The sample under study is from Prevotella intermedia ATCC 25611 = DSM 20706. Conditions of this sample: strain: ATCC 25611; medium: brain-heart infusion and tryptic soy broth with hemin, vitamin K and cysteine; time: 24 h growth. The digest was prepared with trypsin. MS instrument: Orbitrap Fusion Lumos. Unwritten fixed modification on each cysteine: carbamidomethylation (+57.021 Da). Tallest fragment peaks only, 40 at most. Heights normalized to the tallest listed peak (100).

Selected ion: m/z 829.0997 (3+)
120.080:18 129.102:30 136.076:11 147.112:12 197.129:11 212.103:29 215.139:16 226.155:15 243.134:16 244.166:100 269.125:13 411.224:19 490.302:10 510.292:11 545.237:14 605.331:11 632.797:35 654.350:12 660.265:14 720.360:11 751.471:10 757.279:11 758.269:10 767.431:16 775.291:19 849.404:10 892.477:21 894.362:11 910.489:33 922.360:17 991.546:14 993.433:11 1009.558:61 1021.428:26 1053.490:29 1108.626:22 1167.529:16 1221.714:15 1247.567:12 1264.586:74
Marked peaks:
147.112  y1 +K
244.166  y2 +P
490.302  y4 +FV
605.331  y5 +D
720.360  y6 +D
849.404  y7 +E
1053.490  y9 +GF
1167.529  y10 +N
1264.586  y11 +P
632.797  y11²⁺
243.134  b2 +EL
910.489  b8
1009.558  b9 +V
1108.626  b10 +V
1221.714  b11 +L
129.102  y1-H2O
226.155  y2-H2O
1247.567  y11-NH3
892.477  b8-H2O
991.546  b9-H2O
215.139  a2
197.129  internal-PV
212.103  internal-PN
269.125  internal-PNG
411.224  internal-PVDV
510.292  internal-PVDVV
545.237  internal-PNGFE
660.265  internal-PNGFED
120.080  imm. F
ID: ELLDKPVDVVLPNGFEDDFVPK
Match probability: 99%
Elemental formula: C115H177N25O36; Mass error: -0.6 ppm; Intensity explained: 82%; Bond coverage: 13 of 21; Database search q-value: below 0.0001